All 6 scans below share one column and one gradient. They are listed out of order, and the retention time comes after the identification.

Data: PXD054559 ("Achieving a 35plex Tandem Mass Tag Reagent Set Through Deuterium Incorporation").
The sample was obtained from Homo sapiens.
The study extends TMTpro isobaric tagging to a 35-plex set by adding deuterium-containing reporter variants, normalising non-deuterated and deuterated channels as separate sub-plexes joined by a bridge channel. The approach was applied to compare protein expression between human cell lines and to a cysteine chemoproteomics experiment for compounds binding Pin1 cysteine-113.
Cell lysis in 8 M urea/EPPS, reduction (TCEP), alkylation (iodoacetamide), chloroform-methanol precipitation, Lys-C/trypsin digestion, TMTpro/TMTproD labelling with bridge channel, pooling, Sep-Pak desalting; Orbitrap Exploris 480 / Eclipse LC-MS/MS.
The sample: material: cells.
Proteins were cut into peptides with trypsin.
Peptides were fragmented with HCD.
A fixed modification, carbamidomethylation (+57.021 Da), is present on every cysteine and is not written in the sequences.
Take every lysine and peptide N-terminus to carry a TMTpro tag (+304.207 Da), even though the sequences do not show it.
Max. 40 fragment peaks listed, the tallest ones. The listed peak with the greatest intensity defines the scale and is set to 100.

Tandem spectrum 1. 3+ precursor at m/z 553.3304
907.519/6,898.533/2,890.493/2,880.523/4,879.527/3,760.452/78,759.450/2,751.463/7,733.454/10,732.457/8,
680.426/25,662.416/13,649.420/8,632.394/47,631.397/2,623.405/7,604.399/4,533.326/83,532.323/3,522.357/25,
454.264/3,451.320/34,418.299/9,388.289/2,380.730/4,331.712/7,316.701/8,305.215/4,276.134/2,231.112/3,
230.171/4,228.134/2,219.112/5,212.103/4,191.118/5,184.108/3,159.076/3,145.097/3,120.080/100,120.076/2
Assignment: LDVQFAGTAK
ID confidence: 0.99
Competing matches: none
Ions assigned: imm(F) = 120.080; internal GT = 159.076; internal FA-28 = 191.118; internal FA = 219.112; internal VQ = 228.134; internal QF = 276.134; cleaved tag = 305.215; y4-18^2 = 331.712; b1 = 418.299; y1 = 451.320; y2 = 522.357; b2 = 533.326; a3 = 604.399; y3 = 623.405; b3 = 632.394; y4-18 = 662.416; y4 = 680.426; a4 = 732.457; y5-18 = 733.454; y5 = 751.463; b4 = 760.452; a5 = 879.527; y6-18 = 880.523; b5-17 = 890.493; y6 = 898.533; b5 = 907.519
tR = 58.2 min

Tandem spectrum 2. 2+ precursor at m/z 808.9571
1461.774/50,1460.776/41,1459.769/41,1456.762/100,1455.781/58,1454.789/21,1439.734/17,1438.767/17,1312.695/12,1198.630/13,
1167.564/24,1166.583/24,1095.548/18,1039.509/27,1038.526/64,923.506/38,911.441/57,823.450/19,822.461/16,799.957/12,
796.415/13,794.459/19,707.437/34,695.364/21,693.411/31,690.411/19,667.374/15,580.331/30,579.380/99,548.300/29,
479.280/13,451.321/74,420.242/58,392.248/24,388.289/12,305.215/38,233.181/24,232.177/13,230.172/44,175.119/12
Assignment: SSTLTEDGAK
ID confidence: 0.99
Competing matches: none
Ions assigned: cleaved tag = 305.215; b1 = 392.248; y1 = 451.321; b2 = 479.280; y3 = 579.380; b3 = 580.331; b4 = 693.411; b5 = 794.459; prec-18^2 = 799.957; y5 = 823.450; b6 = 923.506; b7 = 1038.526; b8 = 1095.548; b9 = 1166.583
Further peaks fit a co-eluting peptide: DQFTDQQK, 2+, precursor 809.44. Ions: b2 = 548.300; y3 = 707.437; b4 = 796.415; y4 = 822.461; b5 = 911.441; b6 = 1039.509; b7 = 1167.564
tR = 20.2 min

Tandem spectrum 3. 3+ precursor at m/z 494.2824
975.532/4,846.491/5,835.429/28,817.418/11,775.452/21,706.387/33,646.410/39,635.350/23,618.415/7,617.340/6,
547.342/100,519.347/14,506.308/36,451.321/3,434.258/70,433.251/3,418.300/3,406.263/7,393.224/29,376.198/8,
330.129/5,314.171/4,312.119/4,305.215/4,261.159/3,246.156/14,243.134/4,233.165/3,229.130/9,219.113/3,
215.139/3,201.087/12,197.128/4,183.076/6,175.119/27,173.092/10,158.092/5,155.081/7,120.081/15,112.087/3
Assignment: ELVEAELFAR
ID confidence: 0.99
Competing matches: none
Ions assigned: imm(R-17) = 112.087; imm(F) = 120.081; y1-17 = 158.092; internal EA-28 = 173.092; y1 = 175.119; internal EA-18 = 183.076; internal EA = 201.087; internal EL-28 = 215.139; internal FA = 219.113; y2-17 = 229.130; internal LF-28 = 233.165; internal EL = 243.134; y2 = 246.156; internal LF = 261.159; cleaved tag = 305.215; internal EAE-18 = 312.119; internal AEL = 314.171; internal EAE = 330.129; y3-17 = 376.198; y3 = 393.224; a1 = 406.263; b1 = 434.258; y4 = 506.308; a2 = 519.347; b2 = 547.342; y5-18 = 617.340; a3 = 618.415; y5 = 635.350; b3 = 646.410; y6 = 706.387; b4 = 775.452; y7-18 = 817.418; y7 = 835.429; b5 = 846.491; b6 = 975.532
tR = 69.1 min

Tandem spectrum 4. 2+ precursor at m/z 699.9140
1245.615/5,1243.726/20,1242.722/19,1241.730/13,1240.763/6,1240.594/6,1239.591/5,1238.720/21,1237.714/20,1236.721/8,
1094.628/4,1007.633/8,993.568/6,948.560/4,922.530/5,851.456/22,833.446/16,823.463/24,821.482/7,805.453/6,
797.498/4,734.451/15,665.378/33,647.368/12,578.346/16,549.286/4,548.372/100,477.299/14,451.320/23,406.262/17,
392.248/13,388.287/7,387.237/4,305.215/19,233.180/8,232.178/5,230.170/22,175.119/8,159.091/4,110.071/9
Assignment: TATSWPK
ID confidence: 0.99
Competing matches: none
Ions assigned: imm(W) = 159.091; cleaved tag = 305.215; b1 = 406.262; y1 = 451.320; b2 = 477.299; y2 = 548.372; b3 = 578.346; b4-18 = 647.368; b4 = 665.378; y3 = 734.451; y4 = 821.482; a5 = 823.463; b5-18 = 833.446; b5 = 851.456; y5 = 922.530; y6 = 993.568
tR = 33.7 min

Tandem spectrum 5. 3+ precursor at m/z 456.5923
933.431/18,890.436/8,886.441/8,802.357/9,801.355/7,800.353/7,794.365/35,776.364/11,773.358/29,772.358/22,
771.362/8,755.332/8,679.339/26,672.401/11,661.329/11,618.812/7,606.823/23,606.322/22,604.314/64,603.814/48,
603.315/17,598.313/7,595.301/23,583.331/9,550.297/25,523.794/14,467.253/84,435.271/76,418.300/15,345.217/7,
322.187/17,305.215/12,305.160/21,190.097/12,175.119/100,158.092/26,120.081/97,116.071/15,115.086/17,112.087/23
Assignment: LRDEDLFR
ID confidence: 0.99
Competing matches: none
Ions assigned: imm(R-17) = 112.087; imm(F) = 120.081; y1-17 = 158.092; y1 = 175.119; y2-17 = 305.160; cleaved tag = 305.215; y2 = 322.187; b3^2 = 345.217; b1 = 418.300; y3 = 435.271; b5^2 = 467.253; b6^2 = 523.794; y4 = 550.297; y5-18 = 661.329; b3-17 = 672.401; y5 = 679.339; y6-18 = 776.364; y6 = 794.365; y7-17 = 933.431
tR = 37.7 min

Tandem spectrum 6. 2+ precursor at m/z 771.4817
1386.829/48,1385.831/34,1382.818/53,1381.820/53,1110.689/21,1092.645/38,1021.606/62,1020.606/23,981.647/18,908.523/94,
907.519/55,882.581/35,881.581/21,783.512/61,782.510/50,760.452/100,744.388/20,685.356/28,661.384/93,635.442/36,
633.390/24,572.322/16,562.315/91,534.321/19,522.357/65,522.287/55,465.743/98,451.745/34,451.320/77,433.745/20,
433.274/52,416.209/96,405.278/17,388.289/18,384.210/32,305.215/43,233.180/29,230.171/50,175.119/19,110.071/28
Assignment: QEVVFLAK
ID confidence: 0.99
Competing matches: none
Ions assigned: cleaved tag = 305.215; a1 = 405.278; b1 = 433.274; y1 = 451.320; y2 = 522.357; a2 = 534.321; b2 = 562.315; a3 = 633.390; y3 = 635.442; b3 = 661.384; b4 = 760.452; y4 = 782.510; y5 = 881.581; b5 = 907.519; b6 = 1020.606
tR = 60.9 min